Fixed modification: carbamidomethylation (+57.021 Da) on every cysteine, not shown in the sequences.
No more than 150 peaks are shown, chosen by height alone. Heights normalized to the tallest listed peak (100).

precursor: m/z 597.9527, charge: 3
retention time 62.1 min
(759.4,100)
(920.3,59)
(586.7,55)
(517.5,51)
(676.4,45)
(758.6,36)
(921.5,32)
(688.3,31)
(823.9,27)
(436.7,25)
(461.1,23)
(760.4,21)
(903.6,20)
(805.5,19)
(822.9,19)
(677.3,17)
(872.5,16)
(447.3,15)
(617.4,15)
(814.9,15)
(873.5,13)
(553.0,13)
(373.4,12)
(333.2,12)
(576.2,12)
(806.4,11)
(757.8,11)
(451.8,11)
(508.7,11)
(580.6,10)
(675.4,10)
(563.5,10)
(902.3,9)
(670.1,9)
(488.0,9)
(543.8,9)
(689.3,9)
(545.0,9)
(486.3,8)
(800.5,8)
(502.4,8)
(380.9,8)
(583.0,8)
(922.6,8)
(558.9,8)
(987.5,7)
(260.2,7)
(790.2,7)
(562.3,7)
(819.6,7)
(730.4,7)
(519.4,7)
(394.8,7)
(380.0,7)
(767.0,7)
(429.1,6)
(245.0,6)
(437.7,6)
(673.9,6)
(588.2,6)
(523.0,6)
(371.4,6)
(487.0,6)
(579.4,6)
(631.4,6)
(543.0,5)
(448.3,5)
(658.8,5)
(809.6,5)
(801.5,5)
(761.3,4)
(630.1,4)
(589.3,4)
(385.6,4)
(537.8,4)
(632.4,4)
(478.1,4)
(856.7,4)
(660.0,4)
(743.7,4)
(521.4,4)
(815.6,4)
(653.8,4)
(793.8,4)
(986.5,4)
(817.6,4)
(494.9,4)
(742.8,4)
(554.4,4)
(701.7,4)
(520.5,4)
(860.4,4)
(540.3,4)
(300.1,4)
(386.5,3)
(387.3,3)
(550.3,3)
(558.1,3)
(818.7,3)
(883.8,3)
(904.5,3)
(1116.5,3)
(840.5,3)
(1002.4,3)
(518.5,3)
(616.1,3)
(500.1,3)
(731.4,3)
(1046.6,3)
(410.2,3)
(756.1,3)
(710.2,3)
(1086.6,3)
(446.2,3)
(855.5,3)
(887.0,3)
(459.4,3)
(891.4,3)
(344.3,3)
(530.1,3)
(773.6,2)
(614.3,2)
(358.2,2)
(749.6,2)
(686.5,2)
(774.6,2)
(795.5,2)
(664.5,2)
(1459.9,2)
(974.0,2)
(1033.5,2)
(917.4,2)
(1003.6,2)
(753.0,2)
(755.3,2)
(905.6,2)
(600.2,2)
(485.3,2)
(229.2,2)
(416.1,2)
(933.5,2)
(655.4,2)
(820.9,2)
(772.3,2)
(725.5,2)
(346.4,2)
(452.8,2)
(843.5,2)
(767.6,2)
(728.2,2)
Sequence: MQIIMAALDENDNWK
Confidence in the match: 99%
Mods: none
Explained intensity: 44%
Bonds covered: 12 of 14
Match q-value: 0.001
Peak identities: 260.2 = b2, 333.2 = y2, 373.4 = b3, 436.7 = b8^2+, 447.3 = y3, 448.3 = y3 iso1, 451.8 = y7-18^2+, 461.1 = y7^2+, 486.3 = b4, 517.5 = y8^2+, 543.8 = y9-18^2+, 553.0 = y9^2+, 562.3 = y4, 617.4 = b5, 653.8 = y11^2+, 676.4 = y5, 677.3 = y5 iso1, 688.3 = b6, 689.3 = b6 iso1, 759.4 = b7, 760.4 = b7 iso1, 767.0 = y13^2+, 805.5 = y6, 806.4 = y6 iso1, 872.5 = b8, 920.3 = y7, 987.5 = b9, 1033.5 = y8, 1116.5 = b10

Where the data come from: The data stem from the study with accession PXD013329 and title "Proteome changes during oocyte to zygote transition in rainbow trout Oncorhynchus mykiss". The sample is from Oncorhynchus mykiss. Sample conditions: material: egg; extract: 1% SDS lysate, in-gel trypsin digest. The proteins underwent trypsin digestion. Instrument = LTQ Orbitrap Elite; fragmentation = CID. Expect fragment mass errors of up to 0.5 m/z.